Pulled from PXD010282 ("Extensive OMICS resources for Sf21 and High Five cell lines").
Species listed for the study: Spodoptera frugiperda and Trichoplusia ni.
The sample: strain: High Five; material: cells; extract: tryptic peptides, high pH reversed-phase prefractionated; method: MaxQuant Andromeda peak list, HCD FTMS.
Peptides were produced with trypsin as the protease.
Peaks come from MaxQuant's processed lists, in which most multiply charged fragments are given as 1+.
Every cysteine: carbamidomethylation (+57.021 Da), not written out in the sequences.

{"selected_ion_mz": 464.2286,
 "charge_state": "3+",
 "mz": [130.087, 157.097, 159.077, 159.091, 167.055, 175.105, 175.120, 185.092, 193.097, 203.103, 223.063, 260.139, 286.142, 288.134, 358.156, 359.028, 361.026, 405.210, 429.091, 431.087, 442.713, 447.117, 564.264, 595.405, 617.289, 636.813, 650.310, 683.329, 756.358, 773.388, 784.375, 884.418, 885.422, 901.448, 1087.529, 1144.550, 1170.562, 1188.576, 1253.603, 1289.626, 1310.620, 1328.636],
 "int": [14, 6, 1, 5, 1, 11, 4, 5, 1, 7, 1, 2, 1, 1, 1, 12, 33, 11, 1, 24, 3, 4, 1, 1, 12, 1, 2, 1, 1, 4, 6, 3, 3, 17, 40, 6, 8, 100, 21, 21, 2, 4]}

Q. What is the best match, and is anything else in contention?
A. TTTWQRPDTER [0.99]

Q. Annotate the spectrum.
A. y1+ 175.12 | y3+ 405.21 | y5+ 617.29 | y6+ 773.39 | y7+ 901.45 | y9+ 1188.58 | y10+ 1289.63 | b2+ 203.10 | b9+ 1087.53 | y6-NH3+ 756.36 | y7-NH3+ 884.42 | y7-NH3++ 442.71 | y9-H2O+ 1170.56 | b2-H2O+ 185.09 | b3-H2O+ 286.14 | a2+ 175.11 | TW-CO internal 260.14 | TW internal 288.13 | imm(W) 159.09 | y7-NH3+ M+1 885.42

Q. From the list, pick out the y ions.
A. y1, y3, y5, y6, y7, y9 and y10.